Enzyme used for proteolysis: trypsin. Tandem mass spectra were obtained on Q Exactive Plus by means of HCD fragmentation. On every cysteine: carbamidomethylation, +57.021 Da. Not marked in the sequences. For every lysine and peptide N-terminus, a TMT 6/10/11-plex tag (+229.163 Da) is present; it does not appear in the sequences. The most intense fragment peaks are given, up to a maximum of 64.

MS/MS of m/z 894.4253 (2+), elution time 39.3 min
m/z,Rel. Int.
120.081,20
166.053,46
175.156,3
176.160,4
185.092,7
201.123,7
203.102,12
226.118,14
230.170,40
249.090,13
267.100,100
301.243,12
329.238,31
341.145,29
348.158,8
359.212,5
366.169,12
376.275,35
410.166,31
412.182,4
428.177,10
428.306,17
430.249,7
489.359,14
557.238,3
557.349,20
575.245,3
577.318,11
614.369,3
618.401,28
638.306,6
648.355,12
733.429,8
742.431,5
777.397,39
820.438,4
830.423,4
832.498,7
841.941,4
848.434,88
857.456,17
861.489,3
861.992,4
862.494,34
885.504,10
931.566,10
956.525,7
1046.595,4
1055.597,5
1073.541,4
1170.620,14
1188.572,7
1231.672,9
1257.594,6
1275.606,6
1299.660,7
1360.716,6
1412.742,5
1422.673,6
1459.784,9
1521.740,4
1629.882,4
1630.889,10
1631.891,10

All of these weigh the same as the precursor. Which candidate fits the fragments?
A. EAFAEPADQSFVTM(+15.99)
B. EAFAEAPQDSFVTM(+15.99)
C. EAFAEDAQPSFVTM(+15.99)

It's B: EAFAEAPQDSFVTM(+15.99). The number of matched b and y ions is 12 for A, 14 for B and 12 for C.

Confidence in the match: near certain, 99%
Peak identities: y1 = 166.05; y2 = 267.10; y3 = 366.17; b1 = 359.21; b2 = 430.25; b3 = 577.32; b4 = 648.36; b5 = 777.40; b6 = 848.43; b8 = 1073.54; b9 = 1188.57; b10 = 1275.61; b11 = 1422.67; b12 = 1521.74; y2-CH4SO = 203.10; y2-H2O = 249.09; y3-H2O = 348.16; b6-H2O = 830.42; b10-H2O = 1257.59; a6 = 820.44; int. VT = 201.12; int. PQ = 226.12; int. PQD = 341.15; int. APQD = 412.18; int. PQDS = 428.18; int. PQDSF = 575.25; imm. F = 120.08; intact tag = 230.17